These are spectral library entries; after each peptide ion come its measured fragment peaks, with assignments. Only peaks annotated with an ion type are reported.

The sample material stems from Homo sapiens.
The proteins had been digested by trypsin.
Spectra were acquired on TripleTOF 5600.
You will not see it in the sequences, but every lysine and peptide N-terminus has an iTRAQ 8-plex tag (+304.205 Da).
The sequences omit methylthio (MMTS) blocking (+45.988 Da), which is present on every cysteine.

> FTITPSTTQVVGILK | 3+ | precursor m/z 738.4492
- 451.317[90%] [y_1]
- 535.321[13%] [b_2-H2O]
- 553.329[18%] [b_2]
- 564.397[70%] [y_2]
- 648.411[12%] [b_3-H2O]
- 666.413[36%] [b_3]
- 677.493[13%] [y_3]
- 734.500[70%] [y_4]
- 749.445[23%] [b_4-H2O]
- 767.459[100%] [b_4]
- 833.575[23%] [y_5]
- 951.556[9%] [b_6]
- 1034.584[10%] [b_7-H2O]
- 1135.634[11%] [b_8-H2O]
- 1281.719[10%] [b_9]
Est. probability: 0.99

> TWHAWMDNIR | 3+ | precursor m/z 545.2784
- 110.071[100%] [immonium H]
- 175.118[29%] [y_1]
- 288.206[13%] [y_2]
- 365.202[13%] [b_3^2]
- 402.240[12%] [y_3]
- 406.261[21%] [b_1]
- 574.329[10%] [b_2-H2O]
- 592.347[8%] [b_2]
- 834.397[24%] [y_6]
- 905.413[14%] [y_7]
- 1633.825[12%] [prec]
Est. probability: 0.99

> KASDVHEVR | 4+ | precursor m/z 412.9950
- 110.071[100%] [immonium H]
- 158.092[19%] [y_1-NH3]
- 175.119[33%] [y_1]
- 257.164[7%] [y_2-NH3]
- 274.188[43%] [y_2]
- 305.212[12%] [whole tag]
- 320.177[8%] [y_5^2]
- 385.214[8%] [y_3-H2O]
- 403.230[46%] [y_3]
- 505.806[40%] [b_4^2]
- 540.291[48%] [y_4]
- 639.369[6%] [y_5]
- 737.503[17%] [b_1]
- 824.985[18%] [prec^2]
Est. probability: 0.99

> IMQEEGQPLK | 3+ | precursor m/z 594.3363
- 104.054[7%] [immonium M]
- 305.212[33%] [whole tag]
- 390.297[7%] [a_1]
- 418.296[82%] [b_1]
- 451.316[100%] [y_1]
- 549.333[23%] [b_2]
- 564.398[42%] [y_2]
- 661.458[53%] [y_3]
- 677.386[27%] [b_3]
- 806.441[23%] [b_4]
- 935.469[7%] [b_5]
- 1120.552[12%] [b_7]
Est. probability: 0.90

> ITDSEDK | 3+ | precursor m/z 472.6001
- 102.056[18%] [immonium E]
- 305.211[86%] [whole tag]
- 332.108[7%] [DSE internal]
- 390.300[16%] [a_1]
- 418.297[100%] [b_1]
- 451.318[84%] [y_1]
- 501.333[15%] [b_2-H2O]
- 519.347[16%] [b_2]
- 548.326[6%] [y_2-H2O]
- 566.344[77%] [y_2]
- 634.373[47%] [b_3]
- 677.385[12%] [y_3-H2O]
- 695.388[12%] [y_3]
- 703.391[16%] [b_4-H2O]
- 721.407[16%] [b_4]
Est. probability: 0.99